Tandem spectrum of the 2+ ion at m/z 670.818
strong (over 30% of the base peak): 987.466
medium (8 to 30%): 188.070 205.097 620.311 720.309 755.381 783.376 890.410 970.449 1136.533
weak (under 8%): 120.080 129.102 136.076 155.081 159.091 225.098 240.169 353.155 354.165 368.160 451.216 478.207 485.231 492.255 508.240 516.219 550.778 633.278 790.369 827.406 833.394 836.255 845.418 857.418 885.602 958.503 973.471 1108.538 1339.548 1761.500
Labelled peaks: 205.097 = y(1) +W | 368.160 = y(2) +Y | 633.278 = y(4) +HQ | 720.309 = y(5) +S | 833.394 = y(6) +L | 890.410 = y(7) +G | 987.466 = y(8) +P | 550.778 = y(9)^2+ +L | 354.165 = b(3) +(-17.03)-QEL | 451.216 = b(4) +P | 508.240 = b(5) +G | 845.418 = b(8) +LSH | 973.471 = b(9) +Q | 1136.533 = b(10) +Y | 478.207 = y(3)-H2O | 485.231 = y(8)-H2O^2+ | 827.406 = b(8)-H2O | 1108.538 = a(10) | 155.081 = int. PG | 225.098 = int. SH | 353.155 = int. SHQ | 492.255 = int. PGLSH | 516.219 = int. SHQY | 620.311 = int. PGLSHQ | 136.076 = immonium Y | 159.091 = immonium W
Candidate: (-17.03)-QELPGLSHQYW
Assignment confidence: 99%
Modified residues: cyclisation to pyroglutamate on the N-terminus
Monoisotopic mass: 1339.6197 Da
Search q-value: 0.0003
Organism: Homo sapiens
Order not fixed by the main ion series: Q1-E2

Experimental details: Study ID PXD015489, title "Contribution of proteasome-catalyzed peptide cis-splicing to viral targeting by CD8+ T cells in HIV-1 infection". The sample was taken from Homo sapiens. Digestion protocol: none (no protease). The instrument used was Orbitrap Fusion Lumos.